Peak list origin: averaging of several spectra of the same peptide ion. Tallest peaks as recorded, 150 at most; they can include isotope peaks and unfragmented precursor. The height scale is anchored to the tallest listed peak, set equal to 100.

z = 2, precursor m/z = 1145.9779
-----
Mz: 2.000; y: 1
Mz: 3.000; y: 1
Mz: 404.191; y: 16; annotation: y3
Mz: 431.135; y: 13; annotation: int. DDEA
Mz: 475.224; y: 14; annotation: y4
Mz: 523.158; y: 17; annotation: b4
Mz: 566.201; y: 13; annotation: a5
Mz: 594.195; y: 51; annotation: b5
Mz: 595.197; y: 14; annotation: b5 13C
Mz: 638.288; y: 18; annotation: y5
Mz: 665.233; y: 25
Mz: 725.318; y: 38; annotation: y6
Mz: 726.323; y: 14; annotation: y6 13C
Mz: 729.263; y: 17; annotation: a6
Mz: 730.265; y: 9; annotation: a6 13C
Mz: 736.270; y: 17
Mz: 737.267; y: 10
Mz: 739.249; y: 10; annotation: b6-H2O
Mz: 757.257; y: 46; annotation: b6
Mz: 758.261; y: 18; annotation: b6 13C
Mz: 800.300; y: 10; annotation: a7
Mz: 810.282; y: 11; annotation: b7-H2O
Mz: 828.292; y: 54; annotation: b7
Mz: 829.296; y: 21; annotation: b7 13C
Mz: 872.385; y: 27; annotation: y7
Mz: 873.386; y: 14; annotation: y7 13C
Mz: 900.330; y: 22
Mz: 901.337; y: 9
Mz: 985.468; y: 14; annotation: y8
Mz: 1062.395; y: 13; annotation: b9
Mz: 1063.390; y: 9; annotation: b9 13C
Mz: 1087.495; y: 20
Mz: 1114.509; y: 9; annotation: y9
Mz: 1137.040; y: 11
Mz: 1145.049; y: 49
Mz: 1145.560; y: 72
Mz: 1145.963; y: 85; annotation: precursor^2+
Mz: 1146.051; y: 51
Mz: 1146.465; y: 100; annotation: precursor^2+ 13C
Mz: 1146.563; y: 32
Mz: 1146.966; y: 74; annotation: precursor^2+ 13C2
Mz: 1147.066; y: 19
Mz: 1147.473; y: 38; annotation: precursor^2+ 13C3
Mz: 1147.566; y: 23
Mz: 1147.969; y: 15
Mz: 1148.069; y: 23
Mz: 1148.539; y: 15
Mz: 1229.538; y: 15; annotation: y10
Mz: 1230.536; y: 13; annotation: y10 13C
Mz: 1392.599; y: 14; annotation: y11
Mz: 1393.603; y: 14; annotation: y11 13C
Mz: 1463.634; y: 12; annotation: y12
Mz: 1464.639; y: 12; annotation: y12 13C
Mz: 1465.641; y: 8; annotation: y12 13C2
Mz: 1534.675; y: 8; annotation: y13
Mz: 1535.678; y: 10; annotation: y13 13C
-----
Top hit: YDDEAYAAYDELFSYAC[Carbamidomethyl]PK - 99%
Molecular formula: C104H139N21O36S; Monoisotopic mass: 2289.9412 Da; Matched intensity: 69%; Backbone bonds with an ion: 13 of 18; Order not shown by the fragments: Y1-E4, C17-K19

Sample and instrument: This one is from Zea mays. Spectra were acquired by CID fragmentation.